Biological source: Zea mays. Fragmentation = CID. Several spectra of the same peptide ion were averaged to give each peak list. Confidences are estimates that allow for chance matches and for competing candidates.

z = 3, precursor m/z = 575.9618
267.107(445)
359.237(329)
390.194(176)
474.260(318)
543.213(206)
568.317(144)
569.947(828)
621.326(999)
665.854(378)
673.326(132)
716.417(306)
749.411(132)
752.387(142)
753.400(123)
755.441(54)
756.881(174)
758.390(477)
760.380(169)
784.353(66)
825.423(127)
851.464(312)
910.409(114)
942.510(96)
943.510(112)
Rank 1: EHEFLQALHFN(deam)AIR - near certain, 99%
Elemental formula: C79H116N22O22
Matched intensity: 70%
Order not fixed by the main ion series: E1-H2, L5-Q6, A7-L8, A12-R14
Fragment ions: 267.107 is b2 | 359.237 is y3 | 390.194 is int. EFL | 474.260 is y4 | 543.213 is b4 | 569.947 is precursor-H2O+++ | 621.326 is y5 | 665.854 is y11++ | 758.390 is y6 | 784.353 is b6 | 942.510 is y8 | 943.510 is y8 isotope